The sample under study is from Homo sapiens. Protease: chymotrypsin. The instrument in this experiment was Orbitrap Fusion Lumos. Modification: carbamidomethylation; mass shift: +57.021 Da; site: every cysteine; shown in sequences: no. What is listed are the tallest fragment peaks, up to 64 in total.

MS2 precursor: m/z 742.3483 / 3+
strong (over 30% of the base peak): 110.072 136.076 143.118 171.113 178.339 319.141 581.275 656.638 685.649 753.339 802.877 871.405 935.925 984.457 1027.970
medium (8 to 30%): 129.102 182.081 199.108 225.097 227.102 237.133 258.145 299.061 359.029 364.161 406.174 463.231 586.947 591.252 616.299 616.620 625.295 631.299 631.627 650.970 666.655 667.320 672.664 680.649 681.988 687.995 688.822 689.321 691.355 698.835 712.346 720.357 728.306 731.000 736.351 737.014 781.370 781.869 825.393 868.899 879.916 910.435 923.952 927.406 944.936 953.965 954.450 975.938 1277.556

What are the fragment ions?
{"984.457": "y16^2", "656.638": "y16^3", "110.072": "imm H", "143.118": "a2", "171.113": "b2", "685.649": "y17^3", "871.405": "y14^2", "753.339": "y12^2", "802.877": "y13^2", "935.925": "y15^2", "1027.970": "y17^2", "136.076": "imm Y", "319.141": "y2", "258.145": "b3", "364.161": "int. PEH", "736.351": "precursor-18^3", "227.102": "int. PE", "591.252": "y5", "927.406": "y15-17^2", "910.435": "b16^2", "944.936": "b17-18^2", "689.321": "y11^2 13C", "728.306": "y6", "975.938": "y16-17^2", "720.357": "b7", "237.133": "int. HV", "953.965": "b17^2", "199.108": "int. PE-28", "406.174": "y3", "688.822": "y11^2", "182.081": "y1", "1277.556": "y10", "698.835": "b12^2", "225.097": "int. SH", "463.231": "int. PEHV"}

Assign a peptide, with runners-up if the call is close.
{"GLSPEHVEVYERTHGQSHY": "very strong"}